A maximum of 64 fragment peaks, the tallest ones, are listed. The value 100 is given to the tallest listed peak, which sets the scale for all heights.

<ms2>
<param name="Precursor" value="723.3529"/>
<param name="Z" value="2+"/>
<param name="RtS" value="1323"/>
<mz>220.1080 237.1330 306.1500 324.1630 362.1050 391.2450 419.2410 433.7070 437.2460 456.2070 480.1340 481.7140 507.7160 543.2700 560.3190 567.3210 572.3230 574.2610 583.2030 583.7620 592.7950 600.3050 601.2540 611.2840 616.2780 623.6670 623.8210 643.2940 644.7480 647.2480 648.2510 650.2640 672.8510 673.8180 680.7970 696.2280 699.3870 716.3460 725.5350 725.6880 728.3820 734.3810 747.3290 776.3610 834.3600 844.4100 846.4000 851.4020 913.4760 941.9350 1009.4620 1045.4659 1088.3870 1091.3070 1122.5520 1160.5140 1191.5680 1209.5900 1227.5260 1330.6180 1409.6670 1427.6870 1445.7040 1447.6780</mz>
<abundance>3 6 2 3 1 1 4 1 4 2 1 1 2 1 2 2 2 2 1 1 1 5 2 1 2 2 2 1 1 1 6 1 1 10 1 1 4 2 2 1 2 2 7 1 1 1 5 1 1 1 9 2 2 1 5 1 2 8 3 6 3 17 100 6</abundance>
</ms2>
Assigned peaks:
  648.2510 y5
  747.3290 y6 +V
  846.4000 y7 +V
  1009.4620 y8 +Y
  1122.5520 y9 +I
  1209.5900 y10 +S
  673.8180 y11++ +H
  237.1330 b2 +VH
  324.1630 b3 +S
  437.2460 b4 +I
  600.3050 b5 +Y
  699.3870 b6 +V
  913.4760 b8 +VD
  1191.5680 y10-H2O
  306.1500 b3-H2O
  419.2410 b4-H2O
  1445.7040 prec
ID: VHSIYVVDDENR
Probability correct: 99%
Intensity explained: 65%; Bonds covered: 8 of 11; Measured neutral mass: 1444.691 Da; Stretches of unproven order: D9-R12

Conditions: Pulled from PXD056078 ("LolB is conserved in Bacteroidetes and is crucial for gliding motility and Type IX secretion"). The sample was sourced from Flavobacterium johnsoniae. Digestion protease: trypsin. Instrument of acquisition: timsTOF Pro.